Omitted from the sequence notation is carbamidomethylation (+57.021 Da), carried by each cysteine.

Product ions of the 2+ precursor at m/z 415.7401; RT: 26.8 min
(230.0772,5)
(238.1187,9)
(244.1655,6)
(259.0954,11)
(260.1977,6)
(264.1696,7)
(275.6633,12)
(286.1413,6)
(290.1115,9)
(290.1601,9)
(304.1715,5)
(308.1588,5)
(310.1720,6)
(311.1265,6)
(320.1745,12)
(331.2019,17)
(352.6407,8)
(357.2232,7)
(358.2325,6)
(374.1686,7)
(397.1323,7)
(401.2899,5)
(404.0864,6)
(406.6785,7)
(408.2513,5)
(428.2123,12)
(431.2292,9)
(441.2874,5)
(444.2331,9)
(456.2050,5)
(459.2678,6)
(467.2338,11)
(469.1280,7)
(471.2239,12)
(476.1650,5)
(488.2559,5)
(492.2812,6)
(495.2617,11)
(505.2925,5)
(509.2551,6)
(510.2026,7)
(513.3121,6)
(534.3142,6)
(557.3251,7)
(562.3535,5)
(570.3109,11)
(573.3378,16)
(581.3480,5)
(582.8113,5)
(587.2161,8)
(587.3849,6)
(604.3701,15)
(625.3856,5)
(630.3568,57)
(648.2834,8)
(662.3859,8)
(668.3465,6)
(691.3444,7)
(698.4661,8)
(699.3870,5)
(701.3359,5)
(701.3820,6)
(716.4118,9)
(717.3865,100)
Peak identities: [(230.0772, "internal-GGD"), (286.1413, "internal-GDL"), (401.2899, "y3"), (573.3378, "y5"), (630.3568, "y6"), (699.3870, "y7-H2O"), (717.3865, "y7")]
Peptide call: LSGGDLIR, very likely, 95%
Modified residues: none
Precursor mass error: -0.1 ppm
Matched intensity: 31%
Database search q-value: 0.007
Residues whose order the peaks leave open: G4-D5, L6-R8

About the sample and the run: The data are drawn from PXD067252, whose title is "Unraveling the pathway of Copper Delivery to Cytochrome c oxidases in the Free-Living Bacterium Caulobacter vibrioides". Taxonomy: Caulobacter vibrioides NA1000. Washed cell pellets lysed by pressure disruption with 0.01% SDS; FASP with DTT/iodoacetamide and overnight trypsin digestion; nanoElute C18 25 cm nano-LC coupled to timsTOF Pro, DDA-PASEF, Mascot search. The sample: strain: NA1000; material: whole cells. The proteins had been digested by trypsin. Spectra were acquired on timsTOF Pro.